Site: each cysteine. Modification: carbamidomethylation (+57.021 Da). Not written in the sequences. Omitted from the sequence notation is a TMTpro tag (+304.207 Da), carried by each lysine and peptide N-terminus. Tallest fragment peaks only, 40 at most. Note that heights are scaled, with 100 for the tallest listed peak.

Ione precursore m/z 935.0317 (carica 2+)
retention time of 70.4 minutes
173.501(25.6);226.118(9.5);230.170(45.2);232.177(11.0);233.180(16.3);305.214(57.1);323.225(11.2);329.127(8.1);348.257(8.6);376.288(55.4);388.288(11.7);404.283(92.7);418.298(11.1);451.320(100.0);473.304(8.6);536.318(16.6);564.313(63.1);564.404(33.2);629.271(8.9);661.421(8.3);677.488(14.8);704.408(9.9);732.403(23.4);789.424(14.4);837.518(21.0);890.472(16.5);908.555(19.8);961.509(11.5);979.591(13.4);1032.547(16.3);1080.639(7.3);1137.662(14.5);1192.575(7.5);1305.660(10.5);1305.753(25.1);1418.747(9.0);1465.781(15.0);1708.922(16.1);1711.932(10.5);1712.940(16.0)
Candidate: VCPAGTAACLLK
Confidence in the match: 99%
Not ruled out: none found
Modified residues: only the fixed ones | Chemical formula: C69[13C]14H143N17[15N]4O22S2 | Calculated mass: 1868.0509 Da | Precursor mass error: -1.1 ppm | Protein match: Cation-independent mannose-6-phosphate receptor (Igf2r, G3V824) | Taxon: Rattus norvegicus | Observed mass: 1868.049 Da | Stretches of unproven order: P3-A4
Ion assignments:
- 451.320: y(1)
- 404.283: b(1)
- 564.313: b(2)
- 305.214: tag ion
- 376.288: a(1)
- 564.404: y(2)
- 1305.753: y(10)
- 732.403: b(4)
- 837.518: y(4)
- 908.555: y(5)
- 536.318: a(2)
- 890.472: b(6)
- 1032.547: b(8)
- 1465.781: y(11)
- 677.488: y(3)
- 1137.662: y(8)
- 789.424: b(5)
- 979.591: y(6)
- 961.509: b(7)
- 1305.660: b(10)
- 704.408: a(4)
- 226.118: internal-PAG
- 1418.747: b(11)
- 329.127: internal-CPA
- 1192.575: b(9)
- 1080.639: y(7)

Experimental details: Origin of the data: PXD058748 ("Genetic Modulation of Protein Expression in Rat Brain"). The biological material was derived from Rattus norvegicus. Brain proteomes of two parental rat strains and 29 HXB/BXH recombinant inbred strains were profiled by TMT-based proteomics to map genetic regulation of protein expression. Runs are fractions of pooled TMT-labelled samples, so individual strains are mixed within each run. Recorded for this sample: material: whole brain. Proteins were subjected to digestion with trypsin. Measured on Orbitrap Fusion (HCD).